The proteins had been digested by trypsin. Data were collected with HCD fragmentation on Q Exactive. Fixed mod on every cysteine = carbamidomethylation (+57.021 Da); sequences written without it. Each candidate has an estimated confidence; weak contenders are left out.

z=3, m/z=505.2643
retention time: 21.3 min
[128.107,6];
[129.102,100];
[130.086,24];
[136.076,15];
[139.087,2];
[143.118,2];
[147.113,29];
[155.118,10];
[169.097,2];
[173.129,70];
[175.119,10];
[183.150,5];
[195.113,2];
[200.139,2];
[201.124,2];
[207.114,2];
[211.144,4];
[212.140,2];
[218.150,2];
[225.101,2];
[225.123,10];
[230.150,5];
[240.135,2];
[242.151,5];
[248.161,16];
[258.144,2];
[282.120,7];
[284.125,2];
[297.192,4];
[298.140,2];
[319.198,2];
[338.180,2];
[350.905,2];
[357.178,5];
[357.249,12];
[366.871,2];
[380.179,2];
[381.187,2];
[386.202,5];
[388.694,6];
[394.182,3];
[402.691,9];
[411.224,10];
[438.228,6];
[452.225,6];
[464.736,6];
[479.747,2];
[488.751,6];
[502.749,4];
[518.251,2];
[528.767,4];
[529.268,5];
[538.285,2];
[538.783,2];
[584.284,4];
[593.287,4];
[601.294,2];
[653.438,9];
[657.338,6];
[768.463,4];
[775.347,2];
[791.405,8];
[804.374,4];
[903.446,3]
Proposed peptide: SIKEGAHGSHVYTK
Est. probability: 99%
Elemental formula: C66H104N20O21
Matched intensity: 66%
Cleavages seen: 10 of 13
Order not shown by the fragments: S1-I2, G8-H10
Peaks accounted for:
mz,ion
129.102,y1-H2O
130.086,y1-NH3
136.076,imm(Y)
147.113,y1
173.129,a2
201.124,b2
230.150,y2-H2O
248.161,y2
258.144,b5++
282.120,int. HGS
381.187,int. GSHV
386.202,int. KEGA
411.224,y3
464.736,y8++
502.749,b10++
528.767,y10++
529.268,y10++ M+1
584.284,y11-H2O++
593.287,y11++
657.338,y12++
791.405,y7